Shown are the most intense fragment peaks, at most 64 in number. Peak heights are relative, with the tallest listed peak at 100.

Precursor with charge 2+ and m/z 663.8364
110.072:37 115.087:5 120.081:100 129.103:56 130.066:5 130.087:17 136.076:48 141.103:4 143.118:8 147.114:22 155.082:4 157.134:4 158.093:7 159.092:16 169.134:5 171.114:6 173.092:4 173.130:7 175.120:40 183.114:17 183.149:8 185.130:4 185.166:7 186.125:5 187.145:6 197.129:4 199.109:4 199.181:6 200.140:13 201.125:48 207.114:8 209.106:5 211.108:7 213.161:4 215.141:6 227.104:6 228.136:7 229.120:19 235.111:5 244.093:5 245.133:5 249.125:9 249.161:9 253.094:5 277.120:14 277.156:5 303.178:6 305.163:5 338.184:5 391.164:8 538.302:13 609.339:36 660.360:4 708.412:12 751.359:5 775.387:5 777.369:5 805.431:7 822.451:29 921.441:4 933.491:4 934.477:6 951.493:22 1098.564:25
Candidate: EVFENVASLYR
Reliability: very high, 99%
Modified residues: none
Formula: C60H91N15O19
Precursor mass error: -2.5 ppm
Cleavages seen: 8 of 10
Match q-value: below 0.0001
Order taken from the database: E1-V2, S8-L9
Explained peaks: 175.120 -> y1 +R | 338.184 -> y2 +Y | 538.302 -> y4 +SL | 609.339 -> y5 +A | 708.412 -> y6 +V | 822.451 -> y7 +N | 951.493 -> y8 +E | 1098.564 -> y9 +F | 229.120 -> b2 +EV | 158.093 -> y1-17 | 805.431 -> y7-17 | 933.491 -> y8-18 | 934.477 -> y8-17 | 211.108 -> b2-18 | 201.125 -> a2 | 143.118 -> internal-VA-28 | 171.114 -> internal-VA | 244.093 -> internal-EN | 249.125 -> internal-FE-28 | 249.161 -> internal-LY-28 | 277.120 -> internal-FE | 277.156 -> internal-LY | 391.164 -> internal-FEN | 120.081 -> imm. F | 136.076 -> imm. Y

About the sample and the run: Proteolysis: trypsin. Fragmented by HCD.